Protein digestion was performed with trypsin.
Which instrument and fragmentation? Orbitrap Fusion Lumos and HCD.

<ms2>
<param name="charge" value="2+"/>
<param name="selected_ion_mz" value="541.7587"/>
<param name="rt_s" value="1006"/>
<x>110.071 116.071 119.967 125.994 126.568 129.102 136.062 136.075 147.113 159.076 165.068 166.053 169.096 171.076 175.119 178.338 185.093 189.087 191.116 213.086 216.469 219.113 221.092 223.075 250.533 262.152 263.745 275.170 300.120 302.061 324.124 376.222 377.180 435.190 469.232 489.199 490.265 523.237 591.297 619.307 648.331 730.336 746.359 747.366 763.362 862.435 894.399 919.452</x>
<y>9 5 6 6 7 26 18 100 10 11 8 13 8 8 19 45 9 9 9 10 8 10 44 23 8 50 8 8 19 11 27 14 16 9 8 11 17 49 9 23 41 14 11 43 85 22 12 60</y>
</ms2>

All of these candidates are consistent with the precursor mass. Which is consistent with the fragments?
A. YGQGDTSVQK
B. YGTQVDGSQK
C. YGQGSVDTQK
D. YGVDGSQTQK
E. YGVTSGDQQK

D, i.e. YGVDGSQTQK. For the b and y ions, the match counts are 5 for A, 5 for B, 6 for C, 9 for D and 6 for E.

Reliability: secure, 99%
Assigned peaks: 129.102 (y(1)-18) | 136.075 (imm Y) | 147.113 (y(1)) | 221.092 (b(2)) | 275.170 (y(2)) | 376.222 (y(3)) | 435.190 (b(4)) | 648.331 (y(6)) | 763.362 (y(7)) | 862.435 (y(8)) | 919.452 (y(9))